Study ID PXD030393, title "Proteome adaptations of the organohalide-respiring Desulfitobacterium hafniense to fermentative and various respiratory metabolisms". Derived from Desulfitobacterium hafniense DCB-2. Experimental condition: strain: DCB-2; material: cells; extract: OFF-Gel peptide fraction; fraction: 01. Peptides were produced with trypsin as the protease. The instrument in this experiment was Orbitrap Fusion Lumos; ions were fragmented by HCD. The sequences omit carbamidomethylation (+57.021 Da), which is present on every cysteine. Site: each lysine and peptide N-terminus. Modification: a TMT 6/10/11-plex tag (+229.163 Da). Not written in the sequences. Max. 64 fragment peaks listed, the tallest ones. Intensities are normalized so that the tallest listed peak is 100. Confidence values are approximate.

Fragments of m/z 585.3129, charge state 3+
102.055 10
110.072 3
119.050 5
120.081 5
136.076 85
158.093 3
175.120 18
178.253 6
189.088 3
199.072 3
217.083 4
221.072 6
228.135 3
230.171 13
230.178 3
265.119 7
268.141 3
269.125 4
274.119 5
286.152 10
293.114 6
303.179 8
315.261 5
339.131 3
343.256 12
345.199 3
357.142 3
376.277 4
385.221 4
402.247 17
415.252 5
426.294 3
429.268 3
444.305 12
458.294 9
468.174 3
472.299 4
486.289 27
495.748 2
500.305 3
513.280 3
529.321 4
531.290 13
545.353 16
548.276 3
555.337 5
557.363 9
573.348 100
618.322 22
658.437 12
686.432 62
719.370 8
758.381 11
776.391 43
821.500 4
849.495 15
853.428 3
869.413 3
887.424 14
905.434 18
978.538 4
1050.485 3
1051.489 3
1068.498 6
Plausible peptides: {"ITEIYEGTSEVQR": 0.99}
Precursor error: +4.1 ppm
Share of listed intensity explained: 82%
Bonds covered: 12 of 12
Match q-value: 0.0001
Protein: Acyl-CoA dehydrogenase domain protein (Dhaf_2863, B8FXG7)
Residues: 358-370
Neutral mass: 1752.917 Da
Matched peaks: 102.055 [imm E]; 136.076 [imm Y]; 158.093 [y1-NH3]; 175.120 [y1]; 189.088 [internal TS]; 199.072 [internal SE-H2O]; 217.083 [internal SE]; 228.135 [internal VQ]; 230.171 [whole tag]; 265.119 [internal YE-CO]; 286.152 [y2-NH3]; 293.114 [internal YE]; 303.179 [y2]; 315.261 [a1]; 343.256 [b1]; 385.221 [y3-NH3]; 402.247 [y3]; 426.294 [b2-H2O]; 444.305 [b2]; 513.280 [y4-H2O]; 531.290 [y4]; 545.353 [a3]; 555.337 [b3-H2O]; 573.348 [b3]; 618.322 [y5]; 658.437 [a4]; 686.432 [b4]; 719.370 [y6]; 758.381 [y7-H2O]; 776.391 [y7]; 821.500 [a5]; 849.495 [b5]; 887.424 [y8-H2O]; 905.434 [y8]; 978.538 [b6]; 1050.485 [y9-H2O]; 1051.489 [y9-H2O 13C]; 1068.498 [y9]